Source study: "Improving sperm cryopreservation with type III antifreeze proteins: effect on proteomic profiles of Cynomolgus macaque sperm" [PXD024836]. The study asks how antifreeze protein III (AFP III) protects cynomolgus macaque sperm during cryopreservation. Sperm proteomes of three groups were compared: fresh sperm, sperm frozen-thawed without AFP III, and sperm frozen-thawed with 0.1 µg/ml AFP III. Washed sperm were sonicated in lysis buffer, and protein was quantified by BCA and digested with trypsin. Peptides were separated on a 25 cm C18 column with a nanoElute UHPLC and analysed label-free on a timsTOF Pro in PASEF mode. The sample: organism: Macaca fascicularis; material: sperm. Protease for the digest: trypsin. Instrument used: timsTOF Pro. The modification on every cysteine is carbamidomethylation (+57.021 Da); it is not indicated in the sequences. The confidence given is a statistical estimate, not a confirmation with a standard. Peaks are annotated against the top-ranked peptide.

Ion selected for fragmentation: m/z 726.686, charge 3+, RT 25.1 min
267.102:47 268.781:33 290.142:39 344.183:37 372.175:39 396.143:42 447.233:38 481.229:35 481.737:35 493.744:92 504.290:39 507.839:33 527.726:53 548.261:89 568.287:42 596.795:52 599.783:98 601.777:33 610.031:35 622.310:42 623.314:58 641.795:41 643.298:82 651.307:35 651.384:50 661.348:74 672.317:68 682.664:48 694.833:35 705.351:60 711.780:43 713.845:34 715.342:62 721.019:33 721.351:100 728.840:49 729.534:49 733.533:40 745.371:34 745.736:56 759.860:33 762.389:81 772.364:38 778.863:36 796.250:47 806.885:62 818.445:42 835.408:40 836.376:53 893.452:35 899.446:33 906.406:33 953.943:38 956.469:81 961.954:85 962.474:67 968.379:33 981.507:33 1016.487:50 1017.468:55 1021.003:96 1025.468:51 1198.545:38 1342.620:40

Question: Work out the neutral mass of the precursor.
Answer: 2177.036 Da, which is the difference m/z − 1.00728 multiplied by 3.

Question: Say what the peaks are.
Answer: 548.261 [y5], 661.348 [y6 +I], 762.389 [y7 +T], 899.446 [y8 +H], 493.744 [y9^2 +S], 1198.545 [y11 +PD], 599.783 [y11^2], 643.298 [y12^2 +S], 1342.620 [y13 +G], 778.863 [y15^2 +TL], 835.408 [y16^2 +I], 956.469 [y18^2 +EL], 1021.003 [y19^2 +E], 267.102 [b2 +HE], 396.143 [b3 +E], 622.310 [b5 +LI], 893.452 [b8 +TLG], 447.233 [b8^2], 596.795 [b11^2 +SPD], 1016.487 [b19^2], 745.371 [y7-17], 705.351 [b6-18], 818.445 [b7-18], 962.474 [b9-18], 481.737 [b9-18^2], 806.885 [b15-18^2], 721.019 [precursor-17^3], 372.175 [internal-EEL], 651.307 [internal-PDSHTI]

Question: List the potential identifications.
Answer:
#1 HEELITLGSPDSHTISEGQK (0.99)

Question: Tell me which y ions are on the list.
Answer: y5, y6, y7, y8, y9, y11, y12, y13, y15, y16, y18 and y19.

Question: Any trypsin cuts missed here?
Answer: No missed cleavages.